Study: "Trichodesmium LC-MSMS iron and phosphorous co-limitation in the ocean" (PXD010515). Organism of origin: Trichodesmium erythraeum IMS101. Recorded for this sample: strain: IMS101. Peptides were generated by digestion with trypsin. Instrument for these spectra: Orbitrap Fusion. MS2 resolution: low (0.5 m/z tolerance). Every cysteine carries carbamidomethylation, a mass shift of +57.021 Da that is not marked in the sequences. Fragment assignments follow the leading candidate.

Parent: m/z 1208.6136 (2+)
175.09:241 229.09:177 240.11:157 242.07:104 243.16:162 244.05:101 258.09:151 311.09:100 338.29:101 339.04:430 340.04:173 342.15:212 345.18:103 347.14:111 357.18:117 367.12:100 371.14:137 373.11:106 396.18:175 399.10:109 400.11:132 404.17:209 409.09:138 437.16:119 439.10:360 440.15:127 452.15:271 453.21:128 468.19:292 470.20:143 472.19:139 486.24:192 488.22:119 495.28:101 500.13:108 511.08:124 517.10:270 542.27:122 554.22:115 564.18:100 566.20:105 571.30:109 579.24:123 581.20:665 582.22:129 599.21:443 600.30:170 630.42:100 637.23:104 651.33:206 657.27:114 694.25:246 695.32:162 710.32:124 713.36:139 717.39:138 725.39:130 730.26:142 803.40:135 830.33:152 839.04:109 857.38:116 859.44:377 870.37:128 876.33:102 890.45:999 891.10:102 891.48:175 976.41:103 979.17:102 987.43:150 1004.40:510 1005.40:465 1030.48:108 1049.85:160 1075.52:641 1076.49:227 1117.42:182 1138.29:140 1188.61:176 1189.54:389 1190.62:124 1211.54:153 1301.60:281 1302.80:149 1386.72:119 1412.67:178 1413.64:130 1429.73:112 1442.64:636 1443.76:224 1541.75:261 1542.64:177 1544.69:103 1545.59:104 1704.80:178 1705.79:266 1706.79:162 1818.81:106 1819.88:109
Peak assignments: y(1) 175.09, b(2)-H2O 240.11, b(2) 258.09, b(3)-H2O 339.04, b(3) 357.18, y(3) 452.15, b(4)-H2O 468.19, b(4) 486.24, y(4)-NH3 564.18, a(5) 571.30, y(4) 581.20, b(5) 599.21, b(5) M+1 600.30, y(11)²⁺ 651.33, y(5) 694.25, y(7) 890.45, b(8) or y(8)-NH3 987.43, y(8) 1004.40, y(17)²⁺ 1030.48, y(9) 1075.52, y(9) M+1 1076.49, y(10) 1188.61, b(10)-NH3 1211.54, y(11) 1301.60, y(11) M+1 1302.80, b(12) 1412.67, b(12) M+1 1413.64, y(12) 1429.73, y(13) 1544.69, y(13) M+1 1545.59, y(14) 1704.80, b(15)-NH3 1705.79, b(15)-NH3 M+1 1706.79, b(16)-NH3 1818.81, b(16)-NH3 M+1 1819.88
Shortlist:
1. EQVELICDQLLANPVIENYR [99%]
Modifications: only the fixed ones
Elemental formula: C105H170N28O35S
Theoretical neutral mass: 2415.2104 Da
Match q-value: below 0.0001
Species: Trichodesmium erythraeum
Precursor neutral mass: 2415.213 Da
Residues the ladder does not order: E1-Q2, P14-V15, N18-Y19